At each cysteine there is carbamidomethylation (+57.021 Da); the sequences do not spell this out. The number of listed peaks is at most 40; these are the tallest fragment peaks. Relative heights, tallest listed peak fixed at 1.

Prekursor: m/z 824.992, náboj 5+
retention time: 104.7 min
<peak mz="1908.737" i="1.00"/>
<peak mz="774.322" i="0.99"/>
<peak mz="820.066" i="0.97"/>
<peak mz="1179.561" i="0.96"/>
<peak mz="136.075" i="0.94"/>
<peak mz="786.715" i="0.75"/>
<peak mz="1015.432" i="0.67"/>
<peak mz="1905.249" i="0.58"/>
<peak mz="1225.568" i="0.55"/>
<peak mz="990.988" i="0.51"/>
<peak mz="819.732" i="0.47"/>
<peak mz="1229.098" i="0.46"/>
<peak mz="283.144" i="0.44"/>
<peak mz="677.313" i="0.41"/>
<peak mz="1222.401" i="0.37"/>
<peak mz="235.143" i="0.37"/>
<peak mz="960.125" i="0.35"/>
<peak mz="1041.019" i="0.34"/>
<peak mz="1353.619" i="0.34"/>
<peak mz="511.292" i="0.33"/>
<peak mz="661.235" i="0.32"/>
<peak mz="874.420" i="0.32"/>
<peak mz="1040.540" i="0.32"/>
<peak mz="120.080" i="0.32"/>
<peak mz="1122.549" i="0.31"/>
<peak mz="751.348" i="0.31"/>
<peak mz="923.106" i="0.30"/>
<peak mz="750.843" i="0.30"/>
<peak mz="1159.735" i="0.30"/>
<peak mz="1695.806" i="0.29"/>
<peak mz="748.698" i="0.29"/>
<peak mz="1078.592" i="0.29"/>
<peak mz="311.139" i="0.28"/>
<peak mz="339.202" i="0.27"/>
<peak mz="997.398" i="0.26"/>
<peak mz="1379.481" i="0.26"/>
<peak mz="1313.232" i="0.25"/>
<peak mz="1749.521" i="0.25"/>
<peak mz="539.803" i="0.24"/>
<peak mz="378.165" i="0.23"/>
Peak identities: 120.080 [immonium F] | 136.075 [immonium Y] | 283.144 [int. FY-28] | 311.139 [int. FY] | 339.202 [int. PLQ] | 378.165 [int. YVD] | 511.292 [y10^2+] | 539.803 [y11^2+] | 661.235 [b5] | 677.313 [b12^2+] | 750.843 [b13^2+] | 751.348 [b13^2+ isotope] | 774.322 [b6] | 786.715 [y22^3+] | 819.732 [y23^3+] | 820.066 [y23^3+ isotope] | 923.106 [y25^3+] | 990.988 [y19^2+] | 1015.432 [b9] | 1078.592 [y11] | 1179.561 [y22^2+] | 1225.568 [b11] | 1229.098 [y23^2+] | 1353.619 [b12]
Top candidate: YDNMHIPGSPLQFYVDYVNCGHVTAYGPGLTHGVVNK isolated at M+1
Estimated probability: 80%
Other possibilities: YDNMHIPGSPLQFYVDYVN[Deamidated]CGHVTAYGPGLTHGVVNK (10%)
Organism: Homo sapiens

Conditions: Species of origin: Homo sapiens. Proteolytic enzyme: trypsin. Peptide fragmentation: HCD.